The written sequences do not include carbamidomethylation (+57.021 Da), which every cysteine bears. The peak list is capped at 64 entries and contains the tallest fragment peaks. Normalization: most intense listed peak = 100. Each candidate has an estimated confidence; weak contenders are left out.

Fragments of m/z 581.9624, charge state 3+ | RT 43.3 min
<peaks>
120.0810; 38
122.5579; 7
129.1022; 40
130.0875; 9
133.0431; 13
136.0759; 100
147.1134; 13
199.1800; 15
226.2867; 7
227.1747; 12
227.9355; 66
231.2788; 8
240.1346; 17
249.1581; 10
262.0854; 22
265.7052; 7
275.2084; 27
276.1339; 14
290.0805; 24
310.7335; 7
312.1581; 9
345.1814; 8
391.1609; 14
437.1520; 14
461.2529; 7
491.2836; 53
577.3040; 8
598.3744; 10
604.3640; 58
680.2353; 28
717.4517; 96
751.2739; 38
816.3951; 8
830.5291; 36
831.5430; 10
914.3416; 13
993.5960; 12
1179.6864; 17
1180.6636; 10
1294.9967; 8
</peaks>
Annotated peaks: 147.1134 y1+ | 275.2084 y2+ | 491.2836 y4+ | 604.3640 y5+ | 717.4517 y6+ | 830.5291 y7+ | 993.5960 y8+ | 290.0805 b2+ | 437.1520 b3+ | 680.2353 b5+ | 751.2739 b6+ | 914.3416 b7+ | 129.1022 y1-H2O+ | 130.0875 y1-NH3+ | 133.0431 a1+ | 262.0854 a2+ | 199.1800 int IL-CO | 227.1747 int IL | 276.1339 int FQ | 391.1609 int FQD | 120.0810 Imm-F | 136.0759 Imm-Y
Top hit: CEFQDAYILLSEKK [firm]
Calculated monoisotopic mass: 1742.8549 Da; Precursor mass error: +6.0 ppm; Share of listed intensity explained: 75%; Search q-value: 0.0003; Protein: 60 kDa heat shock protein, mitochondrial (Hspd1, A0AAX6SAG1); Precursor neutral mass: 1742.865 Da; Residues the ladder does not order: C1-E2, Q4-D5, S11-E12

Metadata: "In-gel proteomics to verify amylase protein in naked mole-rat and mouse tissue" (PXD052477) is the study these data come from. The study's record names Mus musculus and Heterocephalus glaber. Enzyme used for proteolysis: trypsin. Measured on Orbitrap Exploris 480 (HCD).